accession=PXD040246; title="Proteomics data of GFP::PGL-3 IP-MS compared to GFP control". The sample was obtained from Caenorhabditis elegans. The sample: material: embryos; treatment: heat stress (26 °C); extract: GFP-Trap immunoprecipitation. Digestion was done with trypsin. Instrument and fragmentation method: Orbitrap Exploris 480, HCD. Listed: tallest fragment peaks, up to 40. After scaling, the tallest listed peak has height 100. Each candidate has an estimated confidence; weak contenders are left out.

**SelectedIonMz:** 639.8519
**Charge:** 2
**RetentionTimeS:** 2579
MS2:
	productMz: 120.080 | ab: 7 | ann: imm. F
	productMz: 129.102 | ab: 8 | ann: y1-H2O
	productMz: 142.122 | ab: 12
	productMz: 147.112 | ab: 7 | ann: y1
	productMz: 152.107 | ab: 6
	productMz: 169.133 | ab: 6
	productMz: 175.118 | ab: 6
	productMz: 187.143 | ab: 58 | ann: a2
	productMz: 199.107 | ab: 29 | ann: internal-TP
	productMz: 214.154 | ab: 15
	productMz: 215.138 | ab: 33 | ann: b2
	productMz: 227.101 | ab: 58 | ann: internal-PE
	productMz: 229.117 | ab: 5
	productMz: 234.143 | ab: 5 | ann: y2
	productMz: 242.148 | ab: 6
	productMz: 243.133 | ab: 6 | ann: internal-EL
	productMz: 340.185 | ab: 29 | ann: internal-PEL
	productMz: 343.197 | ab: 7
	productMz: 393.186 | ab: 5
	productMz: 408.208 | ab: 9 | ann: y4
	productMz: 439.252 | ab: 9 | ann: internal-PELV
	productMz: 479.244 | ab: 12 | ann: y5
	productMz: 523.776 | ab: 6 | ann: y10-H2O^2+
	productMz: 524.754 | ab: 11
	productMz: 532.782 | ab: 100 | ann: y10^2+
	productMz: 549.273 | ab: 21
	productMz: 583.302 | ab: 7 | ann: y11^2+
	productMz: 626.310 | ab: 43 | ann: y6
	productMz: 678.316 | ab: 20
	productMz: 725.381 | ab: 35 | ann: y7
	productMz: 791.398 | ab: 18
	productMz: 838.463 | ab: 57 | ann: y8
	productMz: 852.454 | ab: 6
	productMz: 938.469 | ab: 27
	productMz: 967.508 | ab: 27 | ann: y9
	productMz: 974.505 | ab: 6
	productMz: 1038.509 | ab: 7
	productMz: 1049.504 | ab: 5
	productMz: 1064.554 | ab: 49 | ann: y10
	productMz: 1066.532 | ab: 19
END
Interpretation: LTPELVFASSSK
Reliability: very high, 99%
Lower-ranked matches: none in contention
Mods: none
Chemical formula: C58H95N13O19
Calculated monoisotopic mass: 1277.6867 Da
Precursor mass error: +2.0 ppm
Intensity explained: 74%
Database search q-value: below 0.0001
Order taken from the database: none